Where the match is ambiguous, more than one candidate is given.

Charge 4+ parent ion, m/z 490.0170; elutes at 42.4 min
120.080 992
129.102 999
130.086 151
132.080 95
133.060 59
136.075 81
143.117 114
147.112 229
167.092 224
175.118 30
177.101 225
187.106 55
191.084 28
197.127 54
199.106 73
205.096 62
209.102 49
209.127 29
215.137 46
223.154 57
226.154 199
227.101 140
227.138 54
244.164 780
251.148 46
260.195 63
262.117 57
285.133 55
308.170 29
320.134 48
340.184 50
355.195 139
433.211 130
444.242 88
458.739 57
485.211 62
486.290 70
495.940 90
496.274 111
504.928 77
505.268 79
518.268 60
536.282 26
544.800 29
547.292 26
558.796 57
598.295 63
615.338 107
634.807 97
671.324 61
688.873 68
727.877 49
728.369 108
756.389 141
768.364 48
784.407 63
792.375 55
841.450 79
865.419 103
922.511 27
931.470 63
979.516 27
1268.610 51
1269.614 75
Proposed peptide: FGIKPEIHH(+57.02)IFHAEPK
Chance of being right: 0.60
Competing matches: (+57.02)-FGIKPEIHHIFHAEPK (0.05)
Positional isomers that this scan does not fully resolve.
Measured neutral mass: 1956.039 Da
Peak annotations (best match): 120.08 = Imm-F, 129.10 = y1-H2O, 130.09 = y1-NH3, 147.11 = y1, 177.10 = a2, 187.11 = y3(2+), 199.11 = int. PE-CO, 205.10 = b2, 209.10 = int. HA, 223.15 = int. IH-CO, 226.15 = y2-H2O, 227.10 = int. PE, 227.14 = y2-NH3, 244.16 = y2, 251.15 = int. IH, 285.13 = int. FH, 308.17 = int. H(+57.02)I, 340.18 = int. PEI, 355.20 = y3-H2O, 444.24 = y4, 485.21 = int. FHAE, 505.27 = b12(3+), 518.27 = y8(2+), 547.29 = y13(3+), 558.80 = b9(2+), 615.34 = b10(2+), 671.32 = int. PEIHH(+57.02), 688.87 = b11(2+), 728.37 = y6, 756.39 = y12(2+), 784.41 = b13-NH3(2+), 841.45 = y7, 922.51 = b8

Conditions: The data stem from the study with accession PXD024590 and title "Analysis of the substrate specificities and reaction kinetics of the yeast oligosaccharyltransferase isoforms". The sample originates from Saccharomyces cerevisiae. Sample details: strain: BY4742 derivative; material: purified oligosaccharyltransferase complex; genotype: OST3 complex only (ost6 deletion, OST3 overexpression, OST4-1D4 tag); extract: tryptic peptides, EndoH deglycosylated. The protease used was trypsin. Instrument: Q Exactive; fragmentation: HCD.